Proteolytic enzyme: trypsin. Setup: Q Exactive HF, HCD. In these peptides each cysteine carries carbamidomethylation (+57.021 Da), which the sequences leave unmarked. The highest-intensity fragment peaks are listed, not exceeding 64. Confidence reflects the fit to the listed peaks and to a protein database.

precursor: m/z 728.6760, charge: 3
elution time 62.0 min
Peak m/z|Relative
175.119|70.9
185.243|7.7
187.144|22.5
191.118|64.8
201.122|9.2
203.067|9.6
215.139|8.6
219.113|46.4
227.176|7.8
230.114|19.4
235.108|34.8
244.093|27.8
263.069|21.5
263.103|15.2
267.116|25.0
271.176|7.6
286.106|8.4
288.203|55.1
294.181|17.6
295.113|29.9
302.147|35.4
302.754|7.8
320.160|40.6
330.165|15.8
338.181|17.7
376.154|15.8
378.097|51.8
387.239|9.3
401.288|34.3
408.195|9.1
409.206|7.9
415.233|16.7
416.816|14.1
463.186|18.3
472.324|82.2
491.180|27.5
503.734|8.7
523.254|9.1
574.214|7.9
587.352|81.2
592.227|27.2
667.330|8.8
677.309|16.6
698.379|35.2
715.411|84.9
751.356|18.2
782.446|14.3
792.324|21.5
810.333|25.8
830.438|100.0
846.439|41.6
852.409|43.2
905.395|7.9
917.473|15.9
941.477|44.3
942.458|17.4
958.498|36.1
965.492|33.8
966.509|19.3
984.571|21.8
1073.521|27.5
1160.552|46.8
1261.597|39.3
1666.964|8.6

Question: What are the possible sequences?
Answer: AFTIDM[+15.9949]DITSDQDQDAIIR [99%]

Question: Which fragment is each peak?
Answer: 175.119 is y1, 187.144 is TI-28 internal, 191.118 is a2, 203.067 is SD internal, 215.139 is TI internal, 219.113 is b2, 227.176 is II internal, 244.093 is DQ internal, 263.069 is DM[+15.9949] internal, 271.176 is y2-17, 288.203 is y2, 294.181 is y5(2+), 302.147 is b3-18, 320.160 is b3, 330.165 is TID internal, 376.154 is IDM[+15.9949] internal, 378.097 is DM[+15.9949]D internal, 401.288 is y3, 415.233 is b4-18, 472.324 is y4, 491.180 is IDM[+15.9949]D internal, 587.352 is y5, 698.379 is y6-17, 715.411 is y6, 792.324 is b7-18, 810.333 is b7, 830.438 is y7, 941.477 is y8-17, 958.498 is y8, 1073.521 is y9, 1160.552 is y10, 1261.597 is y11

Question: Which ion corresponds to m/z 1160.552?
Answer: Ion: y10. m/z: 1160.552. Corresponds to the last 10 residues (SDQDQDAIIR), charge 1+.

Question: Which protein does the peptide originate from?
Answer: Fat-body protein 1 (Fbp1, Q04691), residues 838 to 856.

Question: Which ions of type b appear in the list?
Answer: b2, b3 and b7.

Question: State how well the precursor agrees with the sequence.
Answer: Theoretical m/z = 728.6757, thus error = +0.4 ppm.